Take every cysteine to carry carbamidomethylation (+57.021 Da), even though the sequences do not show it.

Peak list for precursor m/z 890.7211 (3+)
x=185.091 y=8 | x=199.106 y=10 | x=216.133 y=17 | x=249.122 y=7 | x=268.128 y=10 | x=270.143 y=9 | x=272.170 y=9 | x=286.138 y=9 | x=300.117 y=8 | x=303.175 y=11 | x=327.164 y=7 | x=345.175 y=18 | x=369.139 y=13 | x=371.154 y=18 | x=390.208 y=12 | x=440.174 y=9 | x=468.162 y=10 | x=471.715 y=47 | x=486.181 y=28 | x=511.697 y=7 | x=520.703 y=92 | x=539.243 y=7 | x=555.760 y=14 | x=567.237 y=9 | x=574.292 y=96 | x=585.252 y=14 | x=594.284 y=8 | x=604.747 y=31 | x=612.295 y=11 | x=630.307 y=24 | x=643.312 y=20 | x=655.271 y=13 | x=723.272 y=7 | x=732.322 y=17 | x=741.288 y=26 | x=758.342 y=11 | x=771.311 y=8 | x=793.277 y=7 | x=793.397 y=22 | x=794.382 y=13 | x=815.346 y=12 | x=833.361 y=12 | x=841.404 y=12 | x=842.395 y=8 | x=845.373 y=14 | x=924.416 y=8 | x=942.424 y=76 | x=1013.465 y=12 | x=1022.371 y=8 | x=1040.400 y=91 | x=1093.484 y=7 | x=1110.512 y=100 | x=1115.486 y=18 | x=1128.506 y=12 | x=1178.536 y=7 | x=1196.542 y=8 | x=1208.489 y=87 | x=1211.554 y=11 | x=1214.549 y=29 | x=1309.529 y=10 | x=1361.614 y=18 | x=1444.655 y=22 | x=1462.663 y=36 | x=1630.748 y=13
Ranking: {"SKEPSTPGTDDVFTPAPSDS(+79.97)PSSQR": "near certain"}
Chemical formula: C108H169N30O47P | Explained intensity: 84% | Bond coverage: 12 of 24 | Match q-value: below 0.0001
Ions assigned: 303.175 y2, 390.208 y3, 574.292 y5, 741.288 y6, 1040.400 y9, 520.703 y9++, 1208.489 y11, 604.747 y11++, 1309.529 y12, 655.271 y12++, 216.133 b2, 345.175 b3, 630.307 b6, 1115.486 b11, 1214.549 b12, 1361.614 b13, 1462.663 b14, 1630.748 b16, 643.312 y6-H3PO4, 723.272 y6-H2O, 758.342 y7-H3PO4, 845.373 y8-H3PO4, 942.424 y9-H3PO4, 471.715 y9-H3PO4++, 511.697 y9-H2O++, 1013.465 y10-H3PO4, 1110.512 y11-H3PO4, 555.760 y11-H3PO4++, 1211.554 y12-H3PO4, 199.106 b2-NH3, 327.164 b3-H2O, 612.295 b6-H2O, 1196.542 b12-H2O, 1444.655 b14-H2O, 185.091 int PS, 249.122 int FT, 268.128 int PST-H2O, 270.143 int TPA, 286.138 int PST, 300.117 int PSD, 371.154 int PGTD, 486.181 int PGTDD, 585.252 int PGTDDV

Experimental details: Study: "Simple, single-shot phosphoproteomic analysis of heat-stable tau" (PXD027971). The study covers Macaca mulatta and Rattus norvegicus. Recorded for this sample: material: dorsolateral prefrontal cortex; time: 25.3 years of age; age group: aged; extract: heat-stable fraction, TiO2 phosphopeptide enrichment. Peptides were produced with trypsin as the protease. For these measurements the instrument was Q Exactive.